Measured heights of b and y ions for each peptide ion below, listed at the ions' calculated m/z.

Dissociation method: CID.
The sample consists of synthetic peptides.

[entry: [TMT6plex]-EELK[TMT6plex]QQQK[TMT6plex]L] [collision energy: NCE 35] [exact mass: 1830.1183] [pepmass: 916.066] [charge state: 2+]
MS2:
359.213 | 12 = b1; 437.271 | 1 = y5(2+);
488.255 | 25 = b2; 489.360 | 25 = y2;
543.832 | 4 = b5(2+); 601.339 | 12 = b3;
607.861 | 5 = b6(2+); 615.900 | 17 = y6(2+);
617.418 | 19 = y3; 672.442 | 51 = y7(2+);
736.964 | 59 = y8(2+); 745.477 | 29 = y4;
850.519 | 100 = b8(2+); 873.536 | 38 = y5;
958.597 | 28 = b4; 1086.656 | 26 = b5;
1214.714 | 22 = b6; 1230.793 | 18 = y6;
1342.773 | 28 = b7; 1343.877 | 29 = y7;
1472.920 | 12 = y8

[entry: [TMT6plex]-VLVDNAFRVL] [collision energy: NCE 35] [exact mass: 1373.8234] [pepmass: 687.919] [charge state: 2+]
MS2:
231.170 | 2 = y2; 329.239 | 21 = b1;
387.271 | 1 = y3; 442.323 | 26 = b2;
534.340 | 2 = y4; 541.391 | 23 = b3;
572.837 | 26 = b8(2+); 605.377 | 5 = y5;
622.372 | 19 = b9(2+); 656.418 | 91 = b4;
719.420 | 100 = y6; 770.461 | 7 = b5;
834.447 | 25 = y7; 841.498 | 9 = b6;
933.515 | 12 = y8; 988.567 | 4 = b7;
1046.599 | 18 = y9; 1144.668 | 1 = b8

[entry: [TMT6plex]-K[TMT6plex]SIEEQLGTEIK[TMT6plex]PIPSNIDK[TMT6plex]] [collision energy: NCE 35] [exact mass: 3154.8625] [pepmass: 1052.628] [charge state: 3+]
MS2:
376.276 | 36 = y1; 491.303 | 6 = y2;
508.303 | 2 = y7(2+); 556.829 | 2 = y8(2+);
587.428 | 17 = b1; 604.387 | 3 = y3;
643.890 | 3 = b7(2+); 672.400 | 5 = b8(2+);
674.460 | 3 = b2; 718.430 | 5 = y4;
735.458 | 11 = y9(2+); 787.544 | 16 = b3;
792.000 | 11 = y10(2+); 805.462 | 6 = y5;
843.988 | 9 = b11(2+); 856.522 | 3 = y11(2+);
902.514 | 39 = y6; 907.045 | 9 = y12(2+);
916.587 | 12 = b4; 935.556 | 11 = y13(2+);
992.098 | 14 = y14(2+); 1015.599 | 14 = y7;
1022.617 | 100 = b12(2+); 1071.143 | 8 = b13(2+);
1112.651 | 45 = y8; 1120.649 | 6 = y16(2+);
1127.685 | 38 = b14(2+); 1173.688 | 9 = b6;
1176.211 | 3 = b15(2+); 1185.170 | 3 = y17(2+);
1219.727 | 2 = b16(2+); 1241.712 | 2 = y18(2+);
1276.749 | 6 = b17(2+); 1285.228 | 5 = y19(2+);
1286.772 | 6 = b7; 1333.291 | 5 = b18(2+);
1343.793 | 5 = b8; 1390.804 | 44 = b19(2+);
1444.841 | 3 = b9; 1469.909 | 5 = y9;
1573.884 | 6 = b10; 1582.993 | 2 = y10;
1686.968 | 6 = b11; 1712.036 | 2 = y11

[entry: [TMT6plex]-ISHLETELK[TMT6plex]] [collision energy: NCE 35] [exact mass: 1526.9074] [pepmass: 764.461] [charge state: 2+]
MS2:
343.254 | 46 = b1; 376.276 | 53 = y1;
405.240 | 2 = b5(2+); 430.286 | 39 = b2;
489.360 | 92 = y2; 520.285 | 1 = b7(2+);
549.821 | 19 = y7(2+); 567.345 | 51 = b3;
593.337 | 12 = y8(2+); 618.402 | 28 = y3;
680.429 | 52 = b4; 719.450 | 70 = y4;
809.472 | 63 = b5; 848.493 | 72 = y5;
910.520 | 24 = b6; 961.577 | 66 = y6;
1039.562 | 57 = b7; 1098.636 | 53 = y7;
1152.646 | 39 = b8; 1185.668 | 100 = y8

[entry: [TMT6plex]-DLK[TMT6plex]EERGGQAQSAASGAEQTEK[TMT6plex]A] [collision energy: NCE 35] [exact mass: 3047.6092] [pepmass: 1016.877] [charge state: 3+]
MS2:
345.197 | 15 = b1; 447.313 | 33 = y2;
458.281 | 4 = b2; 472.794 | 4 = b4(2+);
537.316 | 7 = b5(2+); 576.355 | 19 = y3;
615.366 | 11 = b6(2+); 643.877 | 4 = b7(2+);
672.388 | 7 = b8(2+); 677.403 | 33 = y4;
736.417 | 15 = b9(2+); 771.936 | 15 = b10(2+);
789.402 | 4 = y14(2+); 805.462 | 44 = y5;
815.539 | 22 = b3; 835.965 | 41 = b11(2+);
879.481 | 33 = b12(2+); 910.453 | 7 = y17(2+);
915.000 | 59 = b13(2+); 934.504 | 37 = y6;
944.582 | 59 = b4; 950.518 | 52 = b14(2+);
988.503 | 78 = y18(2+); 994.034 | 33 = b15(2+);
1005.541 | 22 = y7; 1022.545 | 11 = b16(2+);
1053.025 | 100 = y19(2+); 1058.063 | 22 = b17(2+);
1062.563 | 44 = y8; 1073.624 | 26 = b5;
1117.546 | 15 = y20(2+); 1122.585 | 70 = b18(2+);
1149.595 | 52 = y9; 1186.614 | 37 = b19(2+);
1220.632 | 37 = y10; 1229.725 | 7 = b6;
1237.138 | 11 = b20(2+); 1291.669 | 19 = y11;
1296.175 | 7 = y21(2+); 1301.659 | 59 = b21(2+);
1343.768 | 11 = b8; 1352.717 | 52 = y22(2+);
1378.701 | 26 = y12; 1471.827 | 4 = b9;
1506.760 | 7 = y13; 1577.797 | 7 = y14;
1670.923 | 4 = b11; 1819.898 | 7 = y17

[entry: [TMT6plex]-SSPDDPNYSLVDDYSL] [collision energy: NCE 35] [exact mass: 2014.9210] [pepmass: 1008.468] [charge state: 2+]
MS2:
317.202 | 5 = b1; 382.197 | 3 = y3;
404.234 | 18 = b2; 497.224 | 2 = y4;
501.287 | 1 = b3; 612.251 | 25 = y5;
616.314 | 19 = b4; 711.320 | 22 = y6;
731.341 | 80 = b5; 824.404 | 16 = y7;
828.394 | 6 = b6; 911.436 | 63 = y8;
942.437 | 22 = b7; 1074.499 | 5 = y9;
1105.500 | 100 = b8; 1192.532 | 26 = b9;
1285.595 | 18 = y11; 1305.616 | 36 = b10;
1400.622 | 2 = y12; 1404.684 | 34 = b11;
1519.711 | 4 = b12; 1612.701 | 4 = y14;
1634.738 | 4 = b13; 1699.733 | 3 = y15

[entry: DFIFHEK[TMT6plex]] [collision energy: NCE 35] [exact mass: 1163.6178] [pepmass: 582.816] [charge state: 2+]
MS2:
263.103 | 30 = b2; 330.661 | 1 = b5(2+);
376.187 | 83 = b3; 395.226 | 74 = y4(2+);
451.768 | 25 = y5(2+); 505.318 | 100 = y2;
523.255 | 7 = b4; 525.303 | 69 = y6(2+);
642.377 | 100 = y3; 660.314 | 23 = b5;
789.446 | 72 = y4; 902.530 | 3 = y5

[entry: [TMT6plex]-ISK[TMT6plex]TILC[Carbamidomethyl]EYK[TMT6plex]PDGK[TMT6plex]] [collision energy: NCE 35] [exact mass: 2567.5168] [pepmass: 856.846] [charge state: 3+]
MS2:
343.254 | 3 = b1; 376.276 | 3 = y1;
433.297 | 45 = y2; 444.800 | 1 = b4(2+);
501.821 | 6 = y5(2+); 557.884 | 3 = b6(2+);
583.353 | 15 = y6(2+); 637.899 | 3 = b7(2+);
645.377 | 34 = y4; 647.874 | 30 = y7(2+);
702.420 | 7 = b8(2+); 727.889 | 7 = y8(2+);
783.952 | 4 = b9(2+); 784.431 | 6 = y9(2+);
787.544 | 4 = b3; 840.973 | 4 = y10(2+);
888.592 | 1 = b4; 891.497 | 3 = y11(2+);
962.581 | 48 = b10(2+); 1002.635 | 4 = y5;
1011.107 | 1 = b11(2+); 1068.621 | 100 = b12(2+);
1070.126 | 18 = y12(2+); 1097.131 | 3 = b13(2+);
1113.642 | 19 = y13(2+); 1114.760 | 7 = b6;
1274.791 | 1 = b7; 1294.741 | 3 = y7;
1403.833 | 9 = b8; 1566.897 | 6 = b9;
1567.855 | 4 = y9

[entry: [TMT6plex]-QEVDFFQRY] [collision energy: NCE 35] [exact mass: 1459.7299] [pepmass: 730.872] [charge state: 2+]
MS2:
338.182 | 1 = y2; 358.229 | 8 = b1;
466.241 | 2 = y3; 487.271 | 17 = b2;
487.740 | 2 = y7(2+); 586.340 | 7 = b3;
613.309 | 3 = y4; 640.335 | 28 = b8(2+);
701.367 | 100 = b4; 760.378 | 97 = y5;
848.435 | 18 = b5; 875.405 | 6 = y6;
974.473 | 13 = y7; 995.504 | 11 = b6;
1103.516 | 10 = y8; 1123.562 | 8 = b7

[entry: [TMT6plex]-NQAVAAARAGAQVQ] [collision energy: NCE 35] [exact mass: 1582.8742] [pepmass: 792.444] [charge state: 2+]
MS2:
344.213 | 19 = b1; 445.241 | 1 = y4;
471.759 | 2 = y10(2+); 472.272 | 35 = b2;
506.298 | 12 = b8(2+); 541.817 | 4 = b9(2+);
543.309 | 43 = b3; 556.812 | 3 = y12(2+);
570.328 | 5 = b10(2+); 605.846 | 9 = b11(2+);
642.377 | 50 = b4; 669.876 | 100 = b12(2+);
713.414 | 34 = b5; 719.410 | 91 = b13(2+);
729.400 | 12 = y7; 800.437 | 11 = y8;
855.489 | 16 = b7; 871.474 | 25 = y9;
942.512 | 58 = y10; 1011.590 | 6 = b8;
1041.580 | 37 = y11; 1082.627 | 2 = b9;
1112.617 | 38 = y12; 1139.648 | 5 = b10;
1210.685 | 5 = b11; 1240.676 | 19 = y13;
1338.744 | 6 = b12; 1437.812 | 1 = b13

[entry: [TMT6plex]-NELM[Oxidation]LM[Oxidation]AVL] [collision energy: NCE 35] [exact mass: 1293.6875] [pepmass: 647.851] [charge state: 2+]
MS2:
231.170 | 20 = y2; 302.207 | 20 = y3;
562.327 | 60 = y5; 586.340 | 40 = b3;
733.375 | 20 = b4; 846.459 | 20 = b5;
993.495 | 60 = b6; 1064.532 | 100 = b7

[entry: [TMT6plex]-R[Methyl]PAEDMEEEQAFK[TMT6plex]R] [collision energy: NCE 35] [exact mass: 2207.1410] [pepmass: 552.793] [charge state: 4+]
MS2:
175.119 | 5 = y1; 200.647 | 2 = b1(2+);
227.153 | 1 = y3(3+); 249.174 | 4 = b2(2+);
266.692 | 2 = y2(2+); 284.692 | 2 = b3(2+);
293.518 | 2 = y5(3+); 340.226 | 5 = y3(2+);
349.213 | 2 = b4(2+); 375.745 | 8 = y4(2+);
379.547 | 2 = y7(3+); 400.287 | 6 = b1;
406.727 | 100 = b5(2+); 422.561 | 7 = y8(3+);
439.774 | 66 = y5(2+); 466.241 | 6 = y9(3+);
472.247 | 21 = b6(2+); 497.340 | 3 = b2;
504.295 | 42 = y6(2+); 532.377 | 62 = y2;
536.768 | 79 = b7(2+); 547.598 | 7 = y11(3+);
568.817 | 28 = y7(2+); 571.277 | 2 = y12(3+);
601.290 | 45 = b8(2+); 603.628 | 6 = y13(3+);
633.338 | 26 = y8(2+); 665.811 | 57 = b9(2+);
678.684 | 33 = b13(3+); 679.445 | 9 = y3;
697.419 | 4 = b4; 698.858 | 96 = y9(2+);
729.840 | 15 = b10(2+); 750.482 | 11 = y4;
756.372 | 18 = y10(2+); 765.359 | 10 = b11(2+);
812.446 | 9 = b5; 820.893 | 5 = y11(2+);
838.893 | 2 = b12(2+); 856.412 | 5 = y12(2+);
904.938 | 3 = y13(2+); 943.487 | 1 = b6;
1072.529 | 1 = b7; 1330.615 | 1 = b9

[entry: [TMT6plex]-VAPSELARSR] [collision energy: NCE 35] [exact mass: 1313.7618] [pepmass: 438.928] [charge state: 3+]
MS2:
131.579 | 5 = y2(2+); 175.119 | 32 = y1;
209.630 | 2 = y3(2+); 245.148 | 5 = y4(2+);
262.151 | 10 = y2; 301.690 | 100 = y5(2+);
329.239 | 15 = b1; 366.212 | 7 = y6(2+);
400.276 | 47 = b2; 409.728 | 12 = y7(2+);
418.252 | 46 = y3; 458.254 | 18 = y8(2+);
489.289 | 10 = y4; 493.773 | 35 = y9(2+);
497.328 | 4 = b3; 527.316 | 21 = b8(2+);
570.832 | 53 = b9(2+); 584.361 | 18 = b4;
602.373 | 5 = y5; 713.403 | 61 = b5;
731.416 | 1 = y6; 818.448 | 1 = y7;
826.487 | 3 = b6; 897.524 | 1 = b7;
915.501 | 1 = y8